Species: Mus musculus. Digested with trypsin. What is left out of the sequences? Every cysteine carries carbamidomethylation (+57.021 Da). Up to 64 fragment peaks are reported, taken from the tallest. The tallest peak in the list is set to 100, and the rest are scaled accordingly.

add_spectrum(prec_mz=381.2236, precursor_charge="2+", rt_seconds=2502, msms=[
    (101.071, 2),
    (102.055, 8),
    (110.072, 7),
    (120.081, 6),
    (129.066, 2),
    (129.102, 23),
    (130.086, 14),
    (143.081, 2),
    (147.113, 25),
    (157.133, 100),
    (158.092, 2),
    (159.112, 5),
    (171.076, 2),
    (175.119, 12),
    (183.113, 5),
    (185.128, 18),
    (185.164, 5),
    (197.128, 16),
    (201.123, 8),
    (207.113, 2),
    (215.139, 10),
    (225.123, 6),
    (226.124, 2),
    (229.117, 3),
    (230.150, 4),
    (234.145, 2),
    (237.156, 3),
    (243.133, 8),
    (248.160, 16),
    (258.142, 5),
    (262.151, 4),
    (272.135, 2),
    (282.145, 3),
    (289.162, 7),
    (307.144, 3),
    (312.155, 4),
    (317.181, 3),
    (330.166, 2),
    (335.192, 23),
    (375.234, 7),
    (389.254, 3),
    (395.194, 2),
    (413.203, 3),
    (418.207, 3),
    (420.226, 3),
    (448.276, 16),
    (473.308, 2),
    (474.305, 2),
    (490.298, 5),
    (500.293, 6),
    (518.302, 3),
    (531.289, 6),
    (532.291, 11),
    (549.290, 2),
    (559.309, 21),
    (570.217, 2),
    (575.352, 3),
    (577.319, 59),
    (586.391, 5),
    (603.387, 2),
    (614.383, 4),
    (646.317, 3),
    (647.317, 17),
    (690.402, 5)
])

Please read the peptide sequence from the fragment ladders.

Precursor m/z 381.2236 at 2+ works out to 760.433 Da neutral mass.

The y-ion series, read from the C-terminus, with a start of 19.018 (water plus a proton):
y1 147.113: +128.095 = K
y2 248.160: +101.047 = T
y3 335.192: +87.032 = S
y4 448.276: +113.084 = L/I
y5 577.319: +129.043 = E
y6 690.402: +113.083 = L/I
End of the y ladder to MH+: 71.04 = A

AIELSTK matches; calculated mass 760.433 Da. Caveat: nothing in these steps tells L from I.

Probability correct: 99%
Ion assignments: y1 at 147.11; y2 at 248.16; y3 at 335.19; y4 at 448.28; y5 at 577.32; y5++ at 289.16; y6 at 690.40; b2 at 185.13; y1-H2O at 129.10; y1-NH3 at 130.09; y2-H2O at 230.15; y3-H2O at 317.18; y5-H2O at 559.31; a2 at 157.13; internal-LS-H2O at 183.11; internal-LS at 201.12; internal-IE-CO at 215.14; internal-IE-H2O at 225.12; internal-IE at 243.13; internal-ELS-H2O at 312.16; internal-ELS at 330.17; imm. E at 102.06